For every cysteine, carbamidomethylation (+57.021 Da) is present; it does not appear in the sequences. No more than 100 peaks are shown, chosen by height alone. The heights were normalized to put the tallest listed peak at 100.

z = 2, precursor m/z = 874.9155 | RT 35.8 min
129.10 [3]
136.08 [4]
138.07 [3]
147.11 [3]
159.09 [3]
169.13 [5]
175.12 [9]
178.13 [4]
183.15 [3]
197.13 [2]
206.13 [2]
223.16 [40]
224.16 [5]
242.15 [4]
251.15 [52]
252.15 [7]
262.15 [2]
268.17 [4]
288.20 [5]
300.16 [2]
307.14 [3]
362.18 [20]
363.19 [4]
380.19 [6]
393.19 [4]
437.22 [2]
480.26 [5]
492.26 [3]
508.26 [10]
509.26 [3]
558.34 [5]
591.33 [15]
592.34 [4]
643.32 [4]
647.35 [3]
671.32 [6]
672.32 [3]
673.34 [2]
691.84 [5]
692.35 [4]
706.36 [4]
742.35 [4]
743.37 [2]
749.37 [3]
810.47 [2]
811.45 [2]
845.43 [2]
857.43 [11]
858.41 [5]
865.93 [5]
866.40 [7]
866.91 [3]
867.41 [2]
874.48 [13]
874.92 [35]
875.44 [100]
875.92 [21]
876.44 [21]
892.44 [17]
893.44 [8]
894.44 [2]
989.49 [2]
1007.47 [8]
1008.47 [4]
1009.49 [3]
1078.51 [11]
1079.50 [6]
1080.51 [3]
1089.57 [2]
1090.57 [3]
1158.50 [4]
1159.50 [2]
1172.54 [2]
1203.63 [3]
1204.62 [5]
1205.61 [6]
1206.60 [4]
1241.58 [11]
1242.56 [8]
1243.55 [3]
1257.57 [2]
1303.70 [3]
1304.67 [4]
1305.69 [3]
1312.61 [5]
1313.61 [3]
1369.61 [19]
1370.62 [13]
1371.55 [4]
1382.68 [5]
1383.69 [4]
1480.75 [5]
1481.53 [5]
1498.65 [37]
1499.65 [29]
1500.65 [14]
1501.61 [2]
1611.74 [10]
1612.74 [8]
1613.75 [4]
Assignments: [(175.12, "y1"), (262.15, "y2"), (393.19, "y3"), (492.26, "y4"), (591.33, "y5"), (706.36, "y6"), (892.44, "y7"), (1007.47, "y8"), (1078.51, "y9"), (1241.58, "y10"), (1312.61, "y11"), (1369.61, "y12"), (251.15, "b2"), (380.19, "b3"), (437.22, "b4"), (508.26, "b5"), (671.32, "b6"), (742.35, "b7"), (1158.50, "b10"), (1257.57, "b11"), (362.18, "b3-H2O"), (223.16, "a2"), (480.26, "a5"), (643.32, "a6"), (866.40, "parent-NH3++"), (136.08, "immonium Y"), (159.09, "immonium W"), (224.16, "a2 13C"), (252.15, "b2 13C"), (363.19, "b3-H2O 13C"), (509.26, "b5 13C"), (592.34, "y5 13C"), (672.32, "b6 13C"), (866.91, "parent-NH3++ 13C"), (867.41, "parent-NH3++ 13C2"), (893.44, "y7 13C"), (894.44, "y7 13C2"), (1008.47, "y8 13C"), (1079.50, "y9 13C"), (1080.51, "y9 13C2"), (1159.50, "b10 13C"), (1313.61, "y11 13C"), (1370.62, "y12 13C")]
Candidate: HLEGAYADWDVVMSR [firm]
Elemental formula: C77H113N21O24S; Monoisotopic mass: 1747.7988 Da; From protein: Gamma-butyrobetaine dioxygenase (BBOX1, O75936); Measured neutral mass: 1747.816 Da

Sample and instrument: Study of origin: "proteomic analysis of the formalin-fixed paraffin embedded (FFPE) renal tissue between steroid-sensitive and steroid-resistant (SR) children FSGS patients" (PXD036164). Taxon: Homo sapiens. Conditions of this sample: material: kidney biopsy, formalin-fixed paraffin-embedded; clinical group: focal segmental glomerulosclerosis (children). Peptides were generated by digestion with trypsin. For these measurements the instrument was Q Exactive HF and fragmentation was done by HCD.